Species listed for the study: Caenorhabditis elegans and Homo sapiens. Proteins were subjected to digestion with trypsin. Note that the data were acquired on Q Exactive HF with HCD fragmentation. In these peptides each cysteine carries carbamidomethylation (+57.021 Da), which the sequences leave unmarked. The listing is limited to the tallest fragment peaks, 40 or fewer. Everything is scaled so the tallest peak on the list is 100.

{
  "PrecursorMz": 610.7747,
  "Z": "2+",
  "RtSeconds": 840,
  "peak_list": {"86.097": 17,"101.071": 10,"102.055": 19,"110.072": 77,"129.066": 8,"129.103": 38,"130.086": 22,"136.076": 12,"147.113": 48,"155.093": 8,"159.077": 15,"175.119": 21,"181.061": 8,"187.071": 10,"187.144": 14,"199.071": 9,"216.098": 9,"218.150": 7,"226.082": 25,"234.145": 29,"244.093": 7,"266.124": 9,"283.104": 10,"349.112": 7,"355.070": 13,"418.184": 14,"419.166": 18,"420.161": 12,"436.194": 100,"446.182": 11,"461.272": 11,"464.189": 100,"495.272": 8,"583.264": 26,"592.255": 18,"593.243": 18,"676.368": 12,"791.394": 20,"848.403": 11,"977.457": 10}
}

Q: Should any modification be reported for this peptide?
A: No.

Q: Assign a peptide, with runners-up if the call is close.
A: ENGEDSQNLSK - 0.99

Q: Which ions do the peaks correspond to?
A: 86.10 L/I immonium; 101.07 Q immonium; 102.06 a1; 129.10 y1-H2O; 130.09 y1-NH3; 147.11 y1; 216.10 a2; 226.08 b2-H2O; 234.15 y2; 244.09 b2; 283.10 b3-H2O; 461.27 y4; 676.37 y6; 791.39 y7; 977.46 y9

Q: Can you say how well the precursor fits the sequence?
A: Since the calculated m/z is 610.7731, the error works out to +2.6 ppm.

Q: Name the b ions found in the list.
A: b2.